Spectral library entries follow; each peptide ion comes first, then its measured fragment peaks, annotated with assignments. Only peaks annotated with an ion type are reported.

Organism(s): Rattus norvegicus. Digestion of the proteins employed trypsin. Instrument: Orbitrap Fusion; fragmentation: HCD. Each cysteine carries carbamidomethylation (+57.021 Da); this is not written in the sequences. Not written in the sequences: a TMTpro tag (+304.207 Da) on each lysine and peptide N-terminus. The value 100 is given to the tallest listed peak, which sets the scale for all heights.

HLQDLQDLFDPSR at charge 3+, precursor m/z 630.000
> 120.081	6 <Imm-F>
> 158.092	4 <y1-NH3>
> 175.119	23 <y1>
> 185.092	3 <internal PS>
> 201.123	7 <internal DL-CO>
> 221.640	7 <b1++>
> 229.118	3 <internal DL>
> 242.150	6 <internal LQ>
> 244.093	11 <internal QD>
> 245.124	3 <y2-NH3>
> 262.151	1 <y2>
> 278.182	3 <b2++>
> 305.214	7 <cleaved tag>
> 341.193	10 <y3-H2O>
> 342.177	9 <y3-NH3>
> 342.211	9 <b3++>
> 357.176	10 <internal LQD>
> 359.203	100 <y3>
> 391.211	5 <b4-NH3++>
> 399.725	40 <b4++>
> 414.278	21 <a1>
> 442.273	69 <b1>
> 456.266	2 <b5++>
> 457.204	2 <y4-NH3>
> 474.230	3 <y4>
> 527.362	5 <a2>
> 555.357	23 <b2>
> 569.297	3 <b7-NH3++>
> 577.810	3 <b7++>
> 621.299	5 <y5>
> 683.415	4 <b3>
> 734.383	10 <y6>
> 798.443	9 <b4>
> 849.410	9 <y7>
> 911.526	2 <b5>
> 960.442	3 <y8-NH3>
> 977.470	2 <y8>
> 1205.578	2 <y10>
Probability correct: 99%